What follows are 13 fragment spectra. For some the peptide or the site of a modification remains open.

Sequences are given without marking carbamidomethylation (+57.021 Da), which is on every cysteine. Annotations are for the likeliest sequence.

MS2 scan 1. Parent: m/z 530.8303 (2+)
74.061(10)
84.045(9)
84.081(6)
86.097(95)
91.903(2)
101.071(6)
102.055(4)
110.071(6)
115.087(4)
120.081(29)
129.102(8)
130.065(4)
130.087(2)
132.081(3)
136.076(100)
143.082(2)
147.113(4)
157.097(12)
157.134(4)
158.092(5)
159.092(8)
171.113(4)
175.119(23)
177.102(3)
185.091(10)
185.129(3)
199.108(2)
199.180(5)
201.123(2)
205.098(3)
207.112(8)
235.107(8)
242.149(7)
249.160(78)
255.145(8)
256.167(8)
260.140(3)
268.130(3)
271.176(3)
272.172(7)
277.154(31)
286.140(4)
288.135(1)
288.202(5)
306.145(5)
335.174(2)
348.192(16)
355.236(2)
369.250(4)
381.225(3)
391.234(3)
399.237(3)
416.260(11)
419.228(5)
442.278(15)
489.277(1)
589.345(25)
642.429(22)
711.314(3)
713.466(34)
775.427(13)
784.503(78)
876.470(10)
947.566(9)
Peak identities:
175.12: y1
288.20: y2
416.26: y3
642.43: y5
713.47: y6
784.50: y7
947.57: y8
277.15: b2
348.19: b3
419.23: b4
158.09: y1-NH3
271.18: y2-NH3
399.24: y3-NH3
249.16: a2
391.23: a4
115.09: internal AA-CO
143.08: internal AA
157.13: internal AI-CO
185.13: internal AI
207.11: internal YA-CO
235.11: internal YA
242.15: internal IQ
256.17: internal AAI
306.15: internal YAA
355.24: internal IIQ
369.25: internal AAII
84.05: imm(Q-NH3)
86.10: imm(L/I)
101.07: imm(Q)
136.08: imm(Y)
Top candidate: LYAAIIQLR
Posterior probability: 99%
Calculated monoisotopic mass: 1059.6441 Da | Precursor error: +1.9 ppm | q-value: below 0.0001

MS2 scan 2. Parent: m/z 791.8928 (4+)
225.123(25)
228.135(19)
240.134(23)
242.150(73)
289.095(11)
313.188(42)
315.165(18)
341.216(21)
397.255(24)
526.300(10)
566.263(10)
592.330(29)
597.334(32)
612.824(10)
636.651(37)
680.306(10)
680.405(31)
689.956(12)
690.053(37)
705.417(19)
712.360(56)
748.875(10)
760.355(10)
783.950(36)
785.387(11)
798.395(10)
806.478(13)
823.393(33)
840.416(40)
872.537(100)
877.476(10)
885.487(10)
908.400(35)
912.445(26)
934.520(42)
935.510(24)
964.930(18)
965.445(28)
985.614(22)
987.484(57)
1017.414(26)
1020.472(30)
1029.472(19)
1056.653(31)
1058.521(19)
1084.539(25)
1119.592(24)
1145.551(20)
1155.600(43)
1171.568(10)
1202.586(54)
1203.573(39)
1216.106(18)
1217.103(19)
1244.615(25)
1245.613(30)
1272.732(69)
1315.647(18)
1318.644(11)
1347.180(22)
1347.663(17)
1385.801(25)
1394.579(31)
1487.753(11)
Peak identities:
397.26: y3
526.30: y4
597.33: y5
712.36: y6
840.42: y7
987.48: y8
1058.52: y9
1145.55: y10
1202.59: y11
1315.65: y12
1487.75: y14
1216.11: y22++
1244.62: y23++
242.15: b2
313.19: b3
823.39: y7-NH3
225.12: b2-NH3
289.10: internal ACG
Top candidate: LQACGFGPSFFLSHQTALGSAFQDAEHLK
Posterior probability: 90%
Calculated monoisotopic mass: 3163.5186 Da | Precursor error: +7.4 ppm | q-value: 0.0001

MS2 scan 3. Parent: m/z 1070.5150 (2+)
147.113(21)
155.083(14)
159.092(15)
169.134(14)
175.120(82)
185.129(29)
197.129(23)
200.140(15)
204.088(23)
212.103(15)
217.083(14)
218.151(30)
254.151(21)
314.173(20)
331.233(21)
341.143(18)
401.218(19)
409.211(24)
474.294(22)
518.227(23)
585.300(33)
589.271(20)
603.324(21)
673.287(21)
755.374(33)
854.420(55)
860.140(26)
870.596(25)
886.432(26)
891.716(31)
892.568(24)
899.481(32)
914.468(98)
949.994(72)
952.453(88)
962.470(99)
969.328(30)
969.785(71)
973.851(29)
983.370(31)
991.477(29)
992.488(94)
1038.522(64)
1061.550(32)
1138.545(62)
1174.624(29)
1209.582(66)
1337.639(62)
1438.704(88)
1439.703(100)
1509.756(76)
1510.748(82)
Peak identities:
147.11: y1
218.15: y2
331.23: y3
854.42: y7
991.48: y8
1138.55: y9
1209.58: y10
1337.64: y11
1438.70: y12
755.37: y13++
185.13: b2
314.17: b3
518.23: b5
200.14: y2-H2O
1038.52: precursor-CH4SO++
1439.70: y12 13C
Top candidate: LAEM[Oxidation]GLATQAFHYCEAIAK
Posterior probability: 99%
Calculated monoisotopic mass: 2139.0129 Da | Precursor error: +1.2 ppm | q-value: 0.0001

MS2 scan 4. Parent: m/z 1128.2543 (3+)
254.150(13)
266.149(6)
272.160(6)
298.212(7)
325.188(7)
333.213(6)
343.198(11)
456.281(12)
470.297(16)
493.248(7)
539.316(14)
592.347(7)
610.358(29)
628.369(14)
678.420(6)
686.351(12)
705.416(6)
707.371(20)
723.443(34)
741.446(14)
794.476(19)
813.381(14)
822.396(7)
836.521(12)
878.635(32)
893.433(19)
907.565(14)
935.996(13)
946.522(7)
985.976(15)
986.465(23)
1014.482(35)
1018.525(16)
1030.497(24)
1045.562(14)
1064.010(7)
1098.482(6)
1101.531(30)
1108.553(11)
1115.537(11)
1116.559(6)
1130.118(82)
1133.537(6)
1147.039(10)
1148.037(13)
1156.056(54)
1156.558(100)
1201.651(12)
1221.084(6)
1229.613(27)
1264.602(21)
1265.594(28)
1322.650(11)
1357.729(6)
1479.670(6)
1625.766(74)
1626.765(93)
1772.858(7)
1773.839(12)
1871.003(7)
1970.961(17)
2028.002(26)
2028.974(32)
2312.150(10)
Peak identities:
333.21: y3
493.25: y4
707.37: y6
822.40: y7
893.43: y8
1030.50: y9
1101.53: y10
1264.60: y11
1625.77: y14
813.38: y14++
1772.86: y15
1970.96: y17
985.98: y17++
1014.48: y18++
1064.01: y19++
1156.06: y21++
1229.61: y22++
272.16: b3
456.28: b5
628.37: b7
741.45: b8
1147.04: y21-H2O++
1221.08: y22-NH3++
254.15: b3-H2O
539.32: b6-H2O
610.36: b7-H2O
723.44: b8-H2O
836.52: b9-H2O
907.57: b10-H2O
298.21: internal ALL
343.20: internal GTLA
1156.56: y21++ 13C
1626.77: y14 13C
Top candidate: LGTLATALLAFPSVGPTFPTYYAHADTLCSVK
Posterior probability: 90%
Not ruled out: LGTALTALLAFPSVGPTFPTYYAHADTLCSVK (prob. 10%)
Calculated monoisotopic mass: 3381.7319 Da | Precursor error: +2.7 ppm | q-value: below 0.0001

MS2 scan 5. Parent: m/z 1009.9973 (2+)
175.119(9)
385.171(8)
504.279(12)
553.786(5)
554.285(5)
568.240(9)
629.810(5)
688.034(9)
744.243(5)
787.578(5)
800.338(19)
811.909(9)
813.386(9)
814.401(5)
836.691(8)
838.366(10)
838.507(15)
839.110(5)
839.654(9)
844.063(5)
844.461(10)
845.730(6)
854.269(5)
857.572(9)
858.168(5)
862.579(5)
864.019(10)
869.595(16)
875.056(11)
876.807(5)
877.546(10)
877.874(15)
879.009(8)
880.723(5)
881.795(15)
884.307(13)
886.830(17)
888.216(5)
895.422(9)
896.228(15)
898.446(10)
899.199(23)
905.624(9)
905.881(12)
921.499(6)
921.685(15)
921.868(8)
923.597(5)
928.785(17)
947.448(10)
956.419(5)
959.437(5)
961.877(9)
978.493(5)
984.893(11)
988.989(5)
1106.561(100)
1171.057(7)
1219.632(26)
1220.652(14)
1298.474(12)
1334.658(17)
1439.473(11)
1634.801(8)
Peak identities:
175.12: y1
504.28: y4
813.39: y7
1106.56: y10
553.79: y10++
1219.63: y11
1334.66: y12
1634.80: y16
385.17: b4
800.34: b9
568.24: b7-H2O
895.42: b10-H2O
554.29: y10++ 13C
Top candidate: TPADGGSVDLPPVGHDELSR
Posterior probability: 90%
Calculated monoisotopic mass: 2017.9705 Da | Precursor error: +4.7 ppm | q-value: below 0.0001

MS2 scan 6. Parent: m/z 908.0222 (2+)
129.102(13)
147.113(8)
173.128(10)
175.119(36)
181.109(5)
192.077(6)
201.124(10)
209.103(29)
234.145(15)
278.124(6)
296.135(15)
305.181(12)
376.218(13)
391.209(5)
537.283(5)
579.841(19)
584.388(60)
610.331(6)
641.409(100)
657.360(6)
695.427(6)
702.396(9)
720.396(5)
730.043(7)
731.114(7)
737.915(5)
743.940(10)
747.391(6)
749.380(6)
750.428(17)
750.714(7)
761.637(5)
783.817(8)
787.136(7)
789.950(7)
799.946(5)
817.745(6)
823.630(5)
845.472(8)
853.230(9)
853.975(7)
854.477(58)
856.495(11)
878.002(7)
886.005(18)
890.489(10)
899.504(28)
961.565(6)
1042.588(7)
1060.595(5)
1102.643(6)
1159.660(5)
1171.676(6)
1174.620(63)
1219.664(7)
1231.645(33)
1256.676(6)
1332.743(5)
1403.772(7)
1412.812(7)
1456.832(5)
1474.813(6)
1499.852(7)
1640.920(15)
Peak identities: none made
Top candidate: none found

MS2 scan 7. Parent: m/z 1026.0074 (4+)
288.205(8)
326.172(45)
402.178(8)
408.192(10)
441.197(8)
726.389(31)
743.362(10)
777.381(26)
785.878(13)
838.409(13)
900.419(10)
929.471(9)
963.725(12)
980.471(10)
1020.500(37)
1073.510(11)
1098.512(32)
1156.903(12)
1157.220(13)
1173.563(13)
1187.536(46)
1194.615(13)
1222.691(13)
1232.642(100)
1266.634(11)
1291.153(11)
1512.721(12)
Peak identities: none made
Top candidate: unidentified

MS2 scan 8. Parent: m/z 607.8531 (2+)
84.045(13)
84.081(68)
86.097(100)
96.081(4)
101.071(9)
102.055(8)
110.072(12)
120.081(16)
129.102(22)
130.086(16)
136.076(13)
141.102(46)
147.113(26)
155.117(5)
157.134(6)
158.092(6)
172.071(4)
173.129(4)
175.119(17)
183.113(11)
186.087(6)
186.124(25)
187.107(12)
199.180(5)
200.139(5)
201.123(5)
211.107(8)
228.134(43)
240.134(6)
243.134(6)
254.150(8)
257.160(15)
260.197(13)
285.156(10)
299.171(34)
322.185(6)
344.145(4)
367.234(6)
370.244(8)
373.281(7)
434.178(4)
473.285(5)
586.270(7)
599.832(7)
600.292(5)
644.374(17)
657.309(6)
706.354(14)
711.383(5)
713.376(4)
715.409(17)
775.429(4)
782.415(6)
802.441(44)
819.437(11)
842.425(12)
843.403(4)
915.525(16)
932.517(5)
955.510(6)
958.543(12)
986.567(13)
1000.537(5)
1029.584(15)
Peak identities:
147.11: y1
260.20: y2
373.28: y3
370.24: b3
842.43: b7
955.51: b8
129.10: y1-H2O
130.09: y1-NH3
344.15: internal EVD
84.05: imm(E-H2O)
84.08: imm(K-NH3)
86.10: imm(L/I)
101.07: imm(Q)
102.06: imm(E)
Top candidate: KLQEEVDLLK
Posterior probability: 30%
Not ruled out: KQLEEVDLLK (prob. 25%); anything else (prob. 45%)

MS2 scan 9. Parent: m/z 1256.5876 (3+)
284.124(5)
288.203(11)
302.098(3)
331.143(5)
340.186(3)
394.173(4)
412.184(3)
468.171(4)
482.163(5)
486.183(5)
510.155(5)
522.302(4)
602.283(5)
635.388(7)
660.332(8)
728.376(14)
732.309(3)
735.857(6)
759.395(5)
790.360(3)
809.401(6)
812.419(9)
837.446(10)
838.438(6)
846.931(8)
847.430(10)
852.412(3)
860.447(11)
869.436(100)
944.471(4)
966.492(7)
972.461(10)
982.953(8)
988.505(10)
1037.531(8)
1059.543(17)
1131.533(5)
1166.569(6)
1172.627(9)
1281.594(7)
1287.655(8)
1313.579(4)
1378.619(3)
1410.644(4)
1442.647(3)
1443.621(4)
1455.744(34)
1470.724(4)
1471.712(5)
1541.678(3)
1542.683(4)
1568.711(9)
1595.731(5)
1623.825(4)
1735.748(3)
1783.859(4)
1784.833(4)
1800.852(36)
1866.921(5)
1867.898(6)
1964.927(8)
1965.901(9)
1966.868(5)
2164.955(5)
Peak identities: none made
Top candidate: none found

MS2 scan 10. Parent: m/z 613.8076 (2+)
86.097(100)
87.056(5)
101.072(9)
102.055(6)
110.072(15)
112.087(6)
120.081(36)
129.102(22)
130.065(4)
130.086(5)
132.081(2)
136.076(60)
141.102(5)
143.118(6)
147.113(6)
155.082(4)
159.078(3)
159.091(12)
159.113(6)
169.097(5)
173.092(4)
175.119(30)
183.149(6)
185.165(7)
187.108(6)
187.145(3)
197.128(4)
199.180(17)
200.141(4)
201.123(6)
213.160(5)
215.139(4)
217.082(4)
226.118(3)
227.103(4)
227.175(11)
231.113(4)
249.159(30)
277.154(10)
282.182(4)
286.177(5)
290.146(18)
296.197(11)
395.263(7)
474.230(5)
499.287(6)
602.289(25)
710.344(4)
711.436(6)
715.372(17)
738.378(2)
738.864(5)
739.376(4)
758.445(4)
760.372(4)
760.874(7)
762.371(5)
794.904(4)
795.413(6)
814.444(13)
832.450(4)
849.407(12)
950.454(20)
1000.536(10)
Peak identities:
175.12: y1
290.15: y2
762.37: y6
849.41: y7
950.45: y8
277.15: b2
249.16: a2
187.15: internal LT-CO
197.13: internal LT-H2O
215.14: internal LT
86.10: imm(L/I)
112.09: imm(R-NH3)
120.08: imm(F)
136.08: imm(Y)
Top candidate: YLTSFPIDDR
Posterior probability: 60%
Not ruled out: anything else (prob. 40%)

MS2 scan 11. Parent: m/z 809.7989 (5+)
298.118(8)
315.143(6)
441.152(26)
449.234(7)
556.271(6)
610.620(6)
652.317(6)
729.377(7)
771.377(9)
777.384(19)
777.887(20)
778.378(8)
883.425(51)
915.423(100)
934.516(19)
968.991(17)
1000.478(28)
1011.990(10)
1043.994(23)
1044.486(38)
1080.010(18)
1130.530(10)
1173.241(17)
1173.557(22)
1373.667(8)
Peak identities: none made
Top candidate: none found

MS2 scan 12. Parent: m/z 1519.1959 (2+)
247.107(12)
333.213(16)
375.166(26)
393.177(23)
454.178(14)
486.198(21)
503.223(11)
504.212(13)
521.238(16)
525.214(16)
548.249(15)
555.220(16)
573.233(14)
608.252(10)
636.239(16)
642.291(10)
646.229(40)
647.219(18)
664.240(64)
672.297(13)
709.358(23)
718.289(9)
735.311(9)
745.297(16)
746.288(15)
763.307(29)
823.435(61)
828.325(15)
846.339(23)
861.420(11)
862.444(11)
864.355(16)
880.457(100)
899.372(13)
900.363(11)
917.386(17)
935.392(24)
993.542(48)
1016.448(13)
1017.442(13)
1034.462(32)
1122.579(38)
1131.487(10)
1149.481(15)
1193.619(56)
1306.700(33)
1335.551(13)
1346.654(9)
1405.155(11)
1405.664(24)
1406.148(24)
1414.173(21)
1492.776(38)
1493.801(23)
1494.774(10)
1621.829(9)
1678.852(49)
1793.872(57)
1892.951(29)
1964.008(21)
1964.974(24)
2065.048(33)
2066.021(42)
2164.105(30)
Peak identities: none made
Top candidate: unassigned

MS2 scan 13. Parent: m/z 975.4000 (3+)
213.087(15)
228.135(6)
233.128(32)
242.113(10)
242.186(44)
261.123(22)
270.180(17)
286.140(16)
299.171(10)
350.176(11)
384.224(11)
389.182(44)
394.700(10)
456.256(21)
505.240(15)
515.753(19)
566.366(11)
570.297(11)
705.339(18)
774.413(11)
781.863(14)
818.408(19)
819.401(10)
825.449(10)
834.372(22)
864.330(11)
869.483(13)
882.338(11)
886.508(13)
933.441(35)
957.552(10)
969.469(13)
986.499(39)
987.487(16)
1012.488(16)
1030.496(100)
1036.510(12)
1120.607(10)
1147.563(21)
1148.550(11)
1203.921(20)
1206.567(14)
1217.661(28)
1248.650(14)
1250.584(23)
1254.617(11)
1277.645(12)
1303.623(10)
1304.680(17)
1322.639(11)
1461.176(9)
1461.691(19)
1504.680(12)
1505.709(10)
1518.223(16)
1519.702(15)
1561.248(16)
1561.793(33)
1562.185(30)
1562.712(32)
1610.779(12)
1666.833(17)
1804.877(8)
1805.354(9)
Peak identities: none made
Top candidate: no reliable match

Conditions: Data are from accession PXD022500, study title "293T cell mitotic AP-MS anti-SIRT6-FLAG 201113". This sample is of Homo sapiens origin. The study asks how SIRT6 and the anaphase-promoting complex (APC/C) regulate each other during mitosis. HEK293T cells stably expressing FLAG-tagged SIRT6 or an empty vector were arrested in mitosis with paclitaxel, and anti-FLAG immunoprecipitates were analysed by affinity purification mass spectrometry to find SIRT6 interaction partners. Recorded for this sample: strain: HEK293T; material: cells; treatment: paclitaxel (mitotic arrest); time: mitosis; medium: DMEM with 10% fetal bovine serum; extract: anti-FLAG immunoprecipitation, in-gel digest. The proteins were cleaved with trypsin. Mass spectrometer Q Exactive HF, fragmentation HCD.